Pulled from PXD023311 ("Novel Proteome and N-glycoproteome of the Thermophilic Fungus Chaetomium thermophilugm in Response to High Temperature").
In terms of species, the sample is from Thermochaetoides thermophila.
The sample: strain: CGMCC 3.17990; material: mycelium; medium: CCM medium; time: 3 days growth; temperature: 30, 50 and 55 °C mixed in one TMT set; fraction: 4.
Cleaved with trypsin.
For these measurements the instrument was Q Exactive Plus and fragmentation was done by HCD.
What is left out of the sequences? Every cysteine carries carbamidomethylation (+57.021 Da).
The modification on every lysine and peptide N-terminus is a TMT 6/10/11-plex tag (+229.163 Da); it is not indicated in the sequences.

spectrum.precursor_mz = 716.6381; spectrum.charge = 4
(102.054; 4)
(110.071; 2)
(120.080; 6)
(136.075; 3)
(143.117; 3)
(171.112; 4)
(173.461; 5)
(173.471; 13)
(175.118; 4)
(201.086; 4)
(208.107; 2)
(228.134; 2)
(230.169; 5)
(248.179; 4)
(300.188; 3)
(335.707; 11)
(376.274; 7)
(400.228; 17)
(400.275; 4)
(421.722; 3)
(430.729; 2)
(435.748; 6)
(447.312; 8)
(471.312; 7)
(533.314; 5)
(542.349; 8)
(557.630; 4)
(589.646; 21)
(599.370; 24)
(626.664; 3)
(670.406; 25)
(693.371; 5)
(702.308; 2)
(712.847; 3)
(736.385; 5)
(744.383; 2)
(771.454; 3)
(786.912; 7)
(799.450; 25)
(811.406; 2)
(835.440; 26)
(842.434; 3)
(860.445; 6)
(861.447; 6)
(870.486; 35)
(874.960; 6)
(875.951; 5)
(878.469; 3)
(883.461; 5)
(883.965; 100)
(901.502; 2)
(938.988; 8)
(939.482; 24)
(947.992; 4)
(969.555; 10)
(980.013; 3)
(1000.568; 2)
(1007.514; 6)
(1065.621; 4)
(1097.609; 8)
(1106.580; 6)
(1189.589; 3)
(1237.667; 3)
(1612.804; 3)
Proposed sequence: AVAAGAEAVQPPTSFGDKETGFVR
Reliability: near certain
PTMs: only the fixed ones
Formula: C122[13C]8H205N31[15N]2O39
Observed mass: 2862.523 Da
Order not shown by the fragments: A1-V2, S14-F15, G16-D17, K18-V23
Peak assignments: y1 (175.12), y7 (1065.62), y7++ (533.31), y9 (1237.67), y11++ (736.39), y12++ (786.91), y13++ (835.44), y14++ (883.97), y14+++ (589.65), y15++ (947.99), b2 (400.28), b3 (471.31), b4 (542.35), b5 (599.37), b6 (670.41), b7 (799.45), b8 (870.49), b9 (969.56), b10 (1097.61), y14-H2O++ (874.96), y15-H2O++ (938.99), y15-NH3++ (939.48), a7 (771.45), int VA-CO (143.12), int VA (171.11), int AE (201.09), int VQ (228.13), Imm-E (102.05), Imm-F (120.08), intact tag (230.17)